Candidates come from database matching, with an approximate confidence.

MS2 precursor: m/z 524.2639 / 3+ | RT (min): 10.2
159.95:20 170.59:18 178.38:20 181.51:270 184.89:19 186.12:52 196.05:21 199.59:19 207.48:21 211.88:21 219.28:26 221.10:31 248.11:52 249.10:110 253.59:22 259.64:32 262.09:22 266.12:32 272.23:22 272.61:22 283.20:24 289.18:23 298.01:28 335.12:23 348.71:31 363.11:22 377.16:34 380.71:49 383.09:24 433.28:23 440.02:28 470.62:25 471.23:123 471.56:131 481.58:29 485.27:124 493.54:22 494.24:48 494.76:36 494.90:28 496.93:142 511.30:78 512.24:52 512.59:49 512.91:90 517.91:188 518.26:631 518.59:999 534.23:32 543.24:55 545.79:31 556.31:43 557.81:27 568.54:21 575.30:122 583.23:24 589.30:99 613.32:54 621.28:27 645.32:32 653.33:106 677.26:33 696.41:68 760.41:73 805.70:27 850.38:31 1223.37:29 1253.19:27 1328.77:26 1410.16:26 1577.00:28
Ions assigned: 259.64 y4^2; 575.30 y5; 760.41 y7; 380.71 y7^2; 545.79 y11^2; 589.30 y12^2; 653.33 y13^2; 481.58 y14^3; 266.12 b2; 511.30 y5-CH4SO; 696.41 y7-CH4SO; 348.71 y7-CH4SO^2; 248.11 b2-H2O; 249.10 b2-NH3; 377.16 b3-NH3; 850.38 b9-H2O; 518.26 precursor-H2O^3; 518.59 precursor-NH3^3; 186.12 GK internal
Call: QHQSSSGVGKGPVM(ox)R, 0.90
PTMs: oxidation on M14
Formula: C63H107N23O22S
Calculated monoisotopic mass: 1569.7682 Da
Error: +1.1 ppm
Bonds covered: 7 of 14
From protein: Uncharacterized protein (CHLRE_03g199871v5, A0A2K3DZJ7)
Organism: Chlamydomonas reinhardtii
Precursor neutral mass: 1569.770 Da

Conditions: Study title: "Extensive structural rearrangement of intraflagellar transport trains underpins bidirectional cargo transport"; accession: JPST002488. Organism of origin: Chlamydomonas reinhardtii. The sample: strain: CC-4422 (dhc1b-3, mt+); genotype: dhc1b-3 temperature-sensitive dynein-2 heavy chain mutant; material: cilia; treatment: 34 °C for 10 hours, in situ DSSO cross-linking; medium: Tris-acetate-phosphate (TAP); extract: DSSO cross-linked peptides, size exclusion chromatography fraction; fraction: SEC B12. Proteins were subjected to digestion with trypsin. Acquisition was done on Orbitrap Eclipse.